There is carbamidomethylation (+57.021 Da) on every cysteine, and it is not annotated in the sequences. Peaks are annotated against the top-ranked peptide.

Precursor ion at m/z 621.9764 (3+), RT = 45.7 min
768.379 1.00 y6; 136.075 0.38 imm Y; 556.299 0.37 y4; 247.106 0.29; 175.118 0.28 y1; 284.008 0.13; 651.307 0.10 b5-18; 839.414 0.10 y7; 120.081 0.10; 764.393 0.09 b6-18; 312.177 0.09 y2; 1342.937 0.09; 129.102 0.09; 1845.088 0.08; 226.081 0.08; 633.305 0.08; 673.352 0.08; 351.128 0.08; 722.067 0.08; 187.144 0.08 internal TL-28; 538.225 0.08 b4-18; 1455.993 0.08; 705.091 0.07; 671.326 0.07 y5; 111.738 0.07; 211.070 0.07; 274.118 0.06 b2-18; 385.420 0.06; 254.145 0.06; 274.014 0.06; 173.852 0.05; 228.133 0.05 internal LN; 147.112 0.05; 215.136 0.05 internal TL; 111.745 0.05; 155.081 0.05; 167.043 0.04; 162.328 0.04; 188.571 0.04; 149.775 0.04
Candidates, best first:
1. QYYTLLNQAPDMLHR with an M+1 precursor	0.90
Mods: none | Elemental formula: C83H127N23O24S | Calculated monoisotopic mass: 1861.9145 Da | Cleavages seen: 6 of 14 | Protein match: Ras GTPase-activating protein-binding protein 1 (G3BP1, Q13283) | Organism: Homo sapiens | Residues the ladder does not order: Q1-Q8, M12-L13

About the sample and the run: Taxon: Homo sapiens. enzyme=trypsin. Fragmentation | HCD.